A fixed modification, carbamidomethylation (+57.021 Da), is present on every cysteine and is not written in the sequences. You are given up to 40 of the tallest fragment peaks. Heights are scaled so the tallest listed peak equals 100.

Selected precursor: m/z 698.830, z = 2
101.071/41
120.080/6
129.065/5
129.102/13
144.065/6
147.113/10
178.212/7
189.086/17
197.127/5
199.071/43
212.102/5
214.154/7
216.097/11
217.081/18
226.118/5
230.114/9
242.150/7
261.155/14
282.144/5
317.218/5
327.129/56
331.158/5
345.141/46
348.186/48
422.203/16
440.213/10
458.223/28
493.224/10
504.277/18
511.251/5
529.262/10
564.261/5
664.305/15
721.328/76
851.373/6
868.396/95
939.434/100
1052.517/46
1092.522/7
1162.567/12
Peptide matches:
* DTQLAFGCGVSNK [99%]
Modifications: only the fixed ones
Molecular formula: C58H93N17O21S
Explained intensity: 90%
Neutral mass: 1395.645 Da
Order taken from the database: D1-T2, G9-V10
Fragment ions: y1 +K at 147.113, y2 +N at 261.155, y3 +S at 348.186, y5 +GV at 504.277, y6 +C at 664.305, y7 +G at 721.328, y8 +F at 868.396, y9 +A at 939.434, y10 +L at 1052.517, b2 +DT at 217.081, b3 +Q at 345.141, b4 +L at 458.223, b5 +A at 529.262, y1-H2O at 129.102, y3-NH3 at 331.158, y8-NH3 at 851.373, y11-H2O at 1162.567, b2-H2O at 199.071, b3-H2O at 327.129, b4-H2O at 440.213, b5-H2O at 511.251, a2 at 189.086, int TQ-H2O at 212.102, int QL-CO at 214.154, int TQ at 230.114, int QL at 242.150, immonium Q at 101.071, immonium F at 120.080

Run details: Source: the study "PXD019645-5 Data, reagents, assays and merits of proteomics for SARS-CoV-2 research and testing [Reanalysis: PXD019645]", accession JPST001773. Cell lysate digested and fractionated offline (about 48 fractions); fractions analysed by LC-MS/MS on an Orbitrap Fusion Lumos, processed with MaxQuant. The proteins were cleaved with trypsin. Data acquired on Orbitrap Fusion Lumos.